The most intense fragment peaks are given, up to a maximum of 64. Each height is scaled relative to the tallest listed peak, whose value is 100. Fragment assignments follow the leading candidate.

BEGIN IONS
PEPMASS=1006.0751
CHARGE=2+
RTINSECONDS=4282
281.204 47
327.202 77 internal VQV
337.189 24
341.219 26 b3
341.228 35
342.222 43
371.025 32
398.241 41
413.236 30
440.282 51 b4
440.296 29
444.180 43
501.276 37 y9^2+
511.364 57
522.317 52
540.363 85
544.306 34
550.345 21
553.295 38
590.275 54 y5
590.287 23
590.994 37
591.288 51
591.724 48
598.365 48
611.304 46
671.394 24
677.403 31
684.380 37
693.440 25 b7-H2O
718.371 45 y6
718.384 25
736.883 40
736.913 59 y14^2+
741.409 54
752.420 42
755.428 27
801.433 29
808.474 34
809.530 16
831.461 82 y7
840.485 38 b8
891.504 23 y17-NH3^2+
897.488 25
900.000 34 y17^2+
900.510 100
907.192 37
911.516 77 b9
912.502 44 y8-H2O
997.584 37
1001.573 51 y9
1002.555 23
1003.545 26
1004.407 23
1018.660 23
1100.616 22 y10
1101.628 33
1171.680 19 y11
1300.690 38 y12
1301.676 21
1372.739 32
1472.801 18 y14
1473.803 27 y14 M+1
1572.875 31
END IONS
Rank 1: IVQVVTAEAVAVLKGEQEK
ID confidence: 99%
Mods: none; Formula: C89H155N23O29; Calculated mass: 2010.1361 Da; Mass error: -0.2 ppm; Share of listed intensity explained: 34%; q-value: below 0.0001; Measured neutral mass: 2010.136 Da; Stretches of unproven order: I1-V2, T6-A7, A11-V12, G15-K19

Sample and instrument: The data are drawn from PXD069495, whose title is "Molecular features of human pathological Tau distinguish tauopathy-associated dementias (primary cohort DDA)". The sample was taken from Homo sapiens. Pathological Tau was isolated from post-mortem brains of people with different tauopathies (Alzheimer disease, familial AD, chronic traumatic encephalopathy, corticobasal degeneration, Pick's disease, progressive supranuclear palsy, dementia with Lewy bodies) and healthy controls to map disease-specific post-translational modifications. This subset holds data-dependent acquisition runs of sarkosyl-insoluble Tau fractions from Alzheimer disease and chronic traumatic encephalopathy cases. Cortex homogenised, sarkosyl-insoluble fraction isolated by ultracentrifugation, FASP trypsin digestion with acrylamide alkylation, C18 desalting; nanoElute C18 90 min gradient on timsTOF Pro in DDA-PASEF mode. Conditions of this sample: material: cerebral cortex; clinical group: chronic traumatic encephalopathy; extract: sarkosyl-insoluble fraction. Digest: trypsin. Acquisition was done on timsTOF Pro.